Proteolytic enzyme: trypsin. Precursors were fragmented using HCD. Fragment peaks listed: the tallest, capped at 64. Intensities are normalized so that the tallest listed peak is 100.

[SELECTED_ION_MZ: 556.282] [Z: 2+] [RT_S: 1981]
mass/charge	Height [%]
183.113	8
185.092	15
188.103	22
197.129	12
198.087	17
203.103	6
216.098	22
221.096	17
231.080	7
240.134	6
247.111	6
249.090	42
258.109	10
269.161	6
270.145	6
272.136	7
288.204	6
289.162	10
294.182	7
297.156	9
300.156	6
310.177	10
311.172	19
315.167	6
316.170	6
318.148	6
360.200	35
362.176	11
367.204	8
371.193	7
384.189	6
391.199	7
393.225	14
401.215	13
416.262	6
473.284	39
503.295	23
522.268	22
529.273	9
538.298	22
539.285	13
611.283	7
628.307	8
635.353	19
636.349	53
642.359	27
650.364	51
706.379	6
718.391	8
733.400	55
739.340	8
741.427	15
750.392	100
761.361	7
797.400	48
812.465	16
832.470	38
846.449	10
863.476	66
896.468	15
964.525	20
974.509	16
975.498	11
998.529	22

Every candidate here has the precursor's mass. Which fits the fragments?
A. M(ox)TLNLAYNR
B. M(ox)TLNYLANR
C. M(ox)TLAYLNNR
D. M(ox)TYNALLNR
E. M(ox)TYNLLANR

The answer is M(ox)TLNYLANR, option B. b and y ions with a match: 7 for A, 9 for B, 6 for C, 4 for D and 6 for E.

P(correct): 99%
Fragment annotation: 185.092 = b2-CH4SO, 221.096 = a2, 231.080 = b2-H2O, 249.090 = b2, 272.136 = y2-NH3, 289.162 = y2, 360.200 = y3, 362.176 = b3, 391.199 = int. LNY, 473.284 = y4, 636.349 = y5, 750.392 = y6, 846.449 = y7-NH3, 863.476 = y7, 964.525 = y8